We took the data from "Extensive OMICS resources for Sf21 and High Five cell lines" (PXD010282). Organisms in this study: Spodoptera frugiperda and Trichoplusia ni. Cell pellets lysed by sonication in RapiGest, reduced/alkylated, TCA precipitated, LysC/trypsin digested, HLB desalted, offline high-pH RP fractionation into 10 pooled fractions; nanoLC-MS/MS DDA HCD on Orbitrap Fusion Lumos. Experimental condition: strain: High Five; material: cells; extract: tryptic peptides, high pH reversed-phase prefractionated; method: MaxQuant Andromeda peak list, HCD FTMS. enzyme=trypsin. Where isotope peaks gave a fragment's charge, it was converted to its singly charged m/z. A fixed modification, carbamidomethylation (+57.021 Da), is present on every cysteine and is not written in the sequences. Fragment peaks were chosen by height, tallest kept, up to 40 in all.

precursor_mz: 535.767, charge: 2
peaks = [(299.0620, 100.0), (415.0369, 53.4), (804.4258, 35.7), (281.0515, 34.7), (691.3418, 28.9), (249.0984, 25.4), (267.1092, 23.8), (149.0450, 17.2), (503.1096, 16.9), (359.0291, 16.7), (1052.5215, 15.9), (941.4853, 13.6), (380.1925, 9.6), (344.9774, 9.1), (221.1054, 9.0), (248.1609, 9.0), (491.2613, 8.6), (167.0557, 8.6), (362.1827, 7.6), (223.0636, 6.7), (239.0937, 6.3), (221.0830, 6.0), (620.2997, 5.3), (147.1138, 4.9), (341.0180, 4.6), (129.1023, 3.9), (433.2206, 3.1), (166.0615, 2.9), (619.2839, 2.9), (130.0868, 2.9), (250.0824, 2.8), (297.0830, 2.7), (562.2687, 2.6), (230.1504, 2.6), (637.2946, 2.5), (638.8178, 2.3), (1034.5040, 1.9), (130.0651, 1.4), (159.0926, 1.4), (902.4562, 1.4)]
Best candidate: EHLAEGWTK (0.99)
Mods: none | Elemental formula: C48H71N13O15 | Bond coverage: 8 of 8 | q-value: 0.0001 | From protein: Putative exosome complex component RRP41 (LOC113506358, A0A7E5WW03) | Position in protein: 236-244 | Organism: Trichoplusia ni | Order taken from the database: none
Peak identities:
- y(1), 147.1138
- y(2), 248.1609
- y(4), 491.2613
- y(5), 620.2997
- y(6), 691.3418
- y(7), 804.4258
- y(8), 941.4853
- b(2), 267.1092
- b(3), 380.1925
- b(6), 637.2946
- y(1)-H2O, 129.1023
- y(1)-NH3, 130.0868
- y(2)-H2O, 230.1504
- b(2)-H2O, 249.0984
- b(3)-H2O, 362.1827
- b(4)-H2O, 433.2206
- b(6)-H2O, 619.2839
- imm W, 159.0926